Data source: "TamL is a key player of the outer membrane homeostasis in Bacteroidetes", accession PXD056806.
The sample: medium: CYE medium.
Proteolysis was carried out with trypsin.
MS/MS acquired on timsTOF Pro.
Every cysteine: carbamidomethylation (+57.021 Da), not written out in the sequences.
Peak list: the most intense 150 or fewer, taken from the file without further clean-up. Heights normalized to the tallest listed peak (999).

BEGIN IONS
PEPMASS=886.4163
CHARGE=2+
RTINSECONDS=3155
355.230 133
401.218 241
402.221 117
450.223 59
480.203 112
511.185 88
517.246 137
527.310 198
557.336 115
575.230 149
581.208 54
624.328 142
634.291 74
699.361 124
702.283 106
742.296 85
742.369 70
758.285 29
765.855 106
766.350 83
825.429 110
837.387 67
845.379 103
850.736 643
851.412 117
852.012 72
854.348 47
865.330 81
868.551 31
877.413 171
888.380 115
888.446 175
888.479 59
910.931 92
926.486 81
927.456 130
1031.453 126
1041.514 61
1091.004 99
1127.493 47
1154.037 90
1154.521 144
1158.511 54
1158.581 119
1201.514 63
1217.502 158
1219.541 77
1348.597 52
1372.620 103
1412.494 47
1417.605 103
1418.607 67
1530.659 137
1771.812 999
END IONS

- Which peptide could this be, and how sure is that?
  1) IQLAEDAWNSQDPER (99%)

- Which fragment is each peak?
  355.230,b3
401.218,y3
402.221,y3+i
765.855,y13^2
766.350,y13^2+i
845.379,y7
877.413,precursor-18^2
927.456,b8
1031.453,y8
1041.514,b9
1217.502,y10
1417.605,y12
1418.607,y12+i
1530.659,y13

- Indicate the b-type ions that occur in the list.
  b3, b8 and b9.